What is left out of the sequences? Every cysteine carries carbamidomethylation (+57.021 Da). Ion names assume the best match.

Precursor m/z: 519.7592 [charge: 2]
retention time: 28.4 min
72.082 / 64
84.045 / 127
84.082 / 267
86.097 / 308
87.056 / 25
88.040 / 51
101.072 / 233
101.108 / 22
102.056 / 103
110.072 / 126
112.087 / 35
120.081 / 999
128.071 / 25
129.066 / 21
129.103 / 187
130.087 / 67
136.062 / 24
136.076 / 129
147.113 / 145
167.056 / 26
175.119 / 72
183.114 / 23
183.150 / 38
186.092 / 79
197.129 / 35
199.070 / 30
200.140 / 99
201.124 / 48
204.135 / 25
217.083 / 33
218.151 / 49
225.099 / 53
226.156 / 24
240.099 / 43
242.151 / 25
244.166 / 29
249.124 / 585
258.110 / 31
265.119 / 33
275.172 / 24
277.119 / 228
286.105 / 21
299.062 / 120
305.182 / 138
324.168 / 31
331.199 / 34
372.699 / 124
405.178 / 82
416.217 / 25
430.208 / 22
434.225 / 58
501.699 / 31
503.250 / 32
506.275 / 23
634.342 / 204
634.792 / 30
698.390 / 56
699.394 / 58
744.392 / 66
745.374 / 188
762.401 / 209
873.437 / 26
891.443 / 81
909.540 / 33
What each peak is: y1+ (147.113); y2+ (218.151); y3+ (305.182); y4+ (434.225); y6+ (634.342); y7+ (762.401); y8+ (891.443); b2+ (277.119); b3+ (405.178); y1-H2O+ (129.103); y1-NH3+ (130.087); y2-H2O+ (200.140); y2-NH3+ (201.124); y4-H2O+ (416.217); y5-H2O+ (503.250); y7-H2O+ (744.392); y7-NH3+ (745.374); y7-H2O++ (372.699); y8-H2O+ (873.437); a2+ (249.124); SE-H2O internal (199.070); SE internal (217.083); EQ-H2O internal (240.099); QL internal (242.151); EQ internal (258.110); imm E-H2O (84.045); imm K-NH3 (84.082); imm L/I (86.097); imm Q (101.072); imm K (101.108); imm E (102.056); imm F (120.081)
Putative IDs:
  FEQLSESAK	0.99
Mods: none | Molecular formula: C45H71N11O17 | Calculated monoisotopic mass: 1037.5029 Da | Matched intensity: 77% | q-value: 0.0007 | Observed mass: 1037.504 Da

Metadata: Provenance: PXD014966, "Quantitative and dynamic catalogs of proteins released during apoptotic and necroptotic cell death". Origin (species): Homo sapiens. Enzyme: trypsin. Fragmentation | HCD.